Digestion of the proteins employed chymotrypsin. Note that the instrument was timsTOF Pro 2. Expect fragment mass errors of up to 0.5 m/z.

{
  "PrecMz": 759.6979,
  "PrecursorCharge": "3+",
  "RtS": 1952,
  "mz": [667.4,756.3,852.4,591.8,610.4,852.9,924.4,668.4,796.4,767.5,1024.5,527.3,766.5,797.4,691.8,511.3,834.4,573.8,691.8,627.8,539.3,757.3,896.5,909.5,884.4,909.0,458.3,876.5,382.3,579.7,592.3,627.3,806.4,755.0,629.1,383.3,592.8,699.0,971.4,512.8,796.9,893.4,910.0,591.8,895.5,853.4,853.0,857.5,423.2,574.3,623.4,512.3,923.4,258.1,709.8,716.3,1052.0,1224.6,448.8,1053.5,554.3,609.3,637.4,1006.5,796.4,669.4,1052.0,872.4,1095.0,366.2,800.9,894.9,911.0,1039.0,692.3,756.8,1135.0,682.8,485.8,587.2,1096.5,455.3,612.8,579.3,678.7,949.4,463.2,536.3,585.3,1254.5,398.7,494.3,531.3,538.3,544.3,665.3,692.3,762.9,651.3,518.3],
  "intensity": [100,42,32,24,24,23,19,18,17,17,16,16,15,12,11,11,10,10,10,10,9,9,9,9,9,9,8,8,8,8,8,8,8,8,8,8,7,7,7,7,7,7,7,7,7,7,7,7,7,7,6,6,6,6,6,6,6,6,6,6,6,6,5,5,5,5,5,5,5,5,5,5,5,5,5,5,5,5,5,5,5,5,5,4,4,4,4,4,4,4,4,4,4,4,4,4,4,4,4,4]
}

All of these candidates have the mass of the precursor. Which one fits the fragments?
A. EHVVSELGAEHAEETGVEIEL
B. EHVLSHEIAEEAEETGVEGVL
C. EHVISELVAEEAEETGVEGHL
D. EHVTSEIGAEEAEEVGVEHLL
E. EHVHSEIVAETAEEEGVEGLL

The answer is D.

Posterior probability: 0.99
Peak annotations: 382.3 y3, 511.3 y4, 610.4 y5, 667.4 y6, 766.5 y7, 895.5 y8, 1024.5 y9, 1224.6 y11, 612.8 y11(2+), 366.2 b3, 554.3 b5, 796.4 b7, 924.4 b9, 1053.5 b10, 527.3 b10(2+), 591.8 b11(2+), 627.3 b12(2+), 691.8 b13(2+), 756.3 b14(2+), 834.4 b16(2+), 539.3 y10-H2O(2+), 665.3 b6-H2O, 896.5 a9, 668.4 y6 M+1